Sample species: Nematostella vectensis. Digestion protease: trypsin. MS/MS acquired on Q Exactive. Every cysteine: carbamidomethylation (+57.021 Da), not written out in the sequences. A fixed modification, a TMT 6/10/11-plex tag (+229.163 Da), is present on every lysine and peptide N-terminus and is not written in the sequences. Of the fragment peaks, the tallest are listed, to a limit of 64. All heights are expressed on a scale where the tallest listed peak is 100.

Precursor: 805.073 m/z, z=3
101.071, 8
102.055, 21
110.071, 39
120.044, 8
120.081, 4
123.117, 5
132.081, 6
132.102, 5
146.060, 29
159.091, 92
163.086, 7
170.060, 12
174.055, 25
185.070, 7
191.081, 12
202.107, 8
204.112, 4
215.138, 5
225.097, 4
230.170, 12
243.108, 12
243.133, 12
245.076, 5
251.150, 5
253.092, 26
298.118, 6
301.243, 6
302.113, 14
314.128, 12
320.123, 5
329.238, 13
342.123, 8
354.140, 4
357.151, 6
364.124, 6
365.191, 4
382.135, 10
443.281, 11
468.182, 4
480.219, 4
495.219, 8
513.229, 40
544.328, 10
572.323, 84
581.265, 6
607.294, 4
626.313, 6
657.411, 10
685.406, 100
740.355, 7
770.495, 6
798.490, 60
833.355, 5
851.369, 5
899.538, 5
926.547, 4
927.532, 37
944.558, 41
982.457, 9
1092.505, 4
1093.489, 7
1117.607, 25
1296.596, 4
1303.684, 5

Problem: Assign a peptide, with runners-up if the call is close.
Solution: VNELLEW[Trp->Kynurenin]WQNQNIHDEL, probability 0.90

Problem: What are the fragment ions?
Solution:
101.071	immonium Q
102.055	immonium E
110.071	immonium H
132.102	y1
159.091	immonium W
225.097	internal-HD-CO
230.170	cleaved tag
243.108	internal-QN
243.133	y2-H2O
245.076	internal-DE
251.150	internal-IH
253.092	internal-HD
301.243	a1
302.113	internal-EW[Trp->Kynurenin]-H2O
320.123	internal-EW[Trp->Kynurenin]
329.238	b1
357.151	internal-NQN
364.124	internal-HDE-H2O
365.191	internal-NIH
382.135	internal-HDE
443.281	b2
480.219	internal-NIHD
495.219	y4-H2O
513.229	y4
544.328	a3
572.323	b3
626.313	y5
657.411	a4
685.406	b4
740.355	y6
770.495	a5
798.490	b5
899.538	a6
927.532	b6
982.457	y8
1092.505	y9-H2O
1093.489	y9-NH3
1117.607	b7
1296.596	y10
1303.684	b8